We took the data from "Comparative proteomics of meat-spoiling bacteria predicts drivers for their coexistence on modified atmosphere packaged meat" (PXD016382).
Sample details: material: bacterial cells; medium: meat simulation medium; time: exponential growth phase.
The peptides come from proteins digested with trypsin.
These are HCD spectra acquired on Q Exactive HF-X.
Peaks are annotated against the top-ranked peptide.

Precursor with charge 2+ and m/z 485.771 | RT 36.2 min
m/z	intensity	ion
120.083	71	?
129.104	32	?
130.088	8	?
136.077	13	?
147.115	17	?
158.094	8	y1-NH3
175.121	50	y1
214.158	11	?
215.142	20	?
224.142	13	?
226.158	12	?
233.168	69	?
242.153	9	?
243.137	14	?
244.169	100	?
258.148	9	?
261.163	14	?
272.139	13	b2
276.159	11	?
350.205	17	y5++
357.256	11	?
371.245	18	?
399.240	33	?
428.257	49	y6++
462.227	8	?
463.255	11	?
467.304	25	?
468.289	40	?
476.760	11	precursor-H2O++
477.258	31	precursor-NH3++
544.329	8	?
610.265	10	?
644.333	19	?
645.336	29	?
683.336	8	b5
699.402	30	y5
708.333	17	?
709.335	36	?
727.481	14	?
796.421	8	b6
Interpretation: N[Deamidated]RPQWIR (0.95)
PTMs: deamidation on N1 | Molecular formula: C43H67N15O11 | Matched intensity: 24% | Species: Leuconostoc gelidum | Neutral mass: 969.527 Da | Order taken from the database: P3-W5